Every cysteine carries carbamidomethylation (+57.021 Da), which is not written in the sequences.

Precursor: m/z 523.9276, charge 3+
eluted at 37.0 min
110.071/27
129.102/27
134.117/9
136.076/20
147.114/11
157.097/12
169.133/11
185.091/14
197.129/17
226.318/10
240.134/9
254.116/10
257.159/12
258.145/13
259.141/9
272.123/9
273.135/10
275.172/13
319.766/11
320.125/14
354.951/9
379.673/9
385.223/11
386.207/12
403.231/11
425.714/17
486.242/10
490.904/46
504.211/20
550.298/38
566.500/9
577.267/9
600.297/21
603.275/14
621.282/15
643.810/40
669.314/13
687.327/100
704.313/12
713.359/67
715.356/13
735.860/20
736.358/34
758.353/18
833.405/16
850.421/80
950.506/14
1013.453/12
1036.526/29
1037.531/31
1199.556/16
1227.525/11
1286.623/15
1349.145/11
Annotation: y11 2+ 687.327, y6 850.421, y5 713.359, y12 3+ 490.904, y10 2+ 643.810, y4 550.298, y12 2+ M+1 736.358, y8 M+1 1037.531, y8 1036.526, immonium H 110.071, y1-H2O 129.102, y9 2+ 600.297, immonium Y 136.076, y12 2+ 735.860, b2 197.129, y6 2+ 425.714, y6-NH3 833.405, y10 1286.623, b6 621.282, b6-H2O 603.275, internal-PS 185.091, y2 275.172, y2-NH3 258.145, y3-NH3 386.207, internal-PS-CO 157.097, y2-H2O 257.159, y3-H2O 385.223, y3 403.231, a2 169.133, y1 147.114, internal-PSS-H2O 254.116, internal-PSS 272.123
Top hit: VPSSYSVHYFQQK (0.99)
Mods: none; Molecular formula: C73H104N18O21; Calculated monoisotopic mass: 1568.7623 Da; Error: -0.9 ppm; Intensity explained: 76%; Bonds covered: 12 of 12; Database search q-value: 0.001; Specificity: one end was not made by the enzyme

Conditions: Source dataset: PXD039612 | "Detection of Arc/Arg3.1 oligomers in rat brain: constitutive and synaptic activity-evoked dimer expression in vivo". Sample origin: Rattus norvegicus. Protein cleavage by trypsin. Acquisition: HCD on Orbitrap Exploris 480.